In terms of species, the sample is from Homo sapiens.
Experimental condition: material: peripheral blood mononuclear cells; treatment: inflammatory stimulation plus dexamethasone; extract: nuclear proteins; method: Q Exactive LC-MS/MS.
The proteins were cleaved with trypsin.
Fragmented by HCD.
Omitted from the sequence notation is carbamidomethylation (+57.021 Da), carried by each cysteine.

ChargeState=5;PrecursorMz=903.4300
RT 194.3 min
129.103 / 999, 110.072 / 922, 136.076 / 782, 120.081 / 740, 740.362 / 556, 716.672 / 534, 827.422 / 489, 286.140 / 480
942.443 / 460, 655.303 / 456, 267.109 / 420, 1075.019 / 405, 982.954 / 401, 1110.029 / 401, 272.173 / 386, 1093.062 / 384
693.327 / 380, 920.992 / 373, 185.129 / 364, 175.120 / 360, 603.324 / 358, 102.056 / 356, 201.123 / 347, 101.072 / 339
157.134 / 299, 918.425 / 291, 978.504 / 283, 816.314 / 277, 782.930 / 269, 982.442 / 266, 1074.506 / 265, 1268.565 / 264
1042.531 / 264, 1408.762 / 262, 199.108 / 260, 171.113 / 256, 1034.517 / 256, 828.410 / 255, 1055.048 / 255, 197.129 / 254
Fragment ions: y1 at 175.12, y5 at 603.32, y7 at 827.42, y8 at 942.44, y10 at 1268.57, b2 at 267.11, b7 at 816.31, b16(2+) at 918.43, b17(2+) at 982.44, b17(3+) at 655.30, b19(2+) at 1074.51, b19(3+) at 716.67, b20(2+) at 1110.03, b20(3+) at 740.36, y16-NH3(2+) at 982.95, internal LA-CO at 157.13, internal LA at 185.13, imm. Q at 101.07, imm. E at 102.06, imm. H at 110.07, imm. F at 120.08, imm. Y at 136.08
Match: HEAFESDLAAHQDRVEQIAAIAQELNELDYYDSHNVNTR via the M+1 peak
Posterior probability: 90%
Lower-ranked matches: none
Modified residues: none; Molecular formula: C193H291N57O69; Calculated mass: 4511.1014 Da; Species: Homo sapiens; Neutral mass: 4512.114 Da (M+1 peak)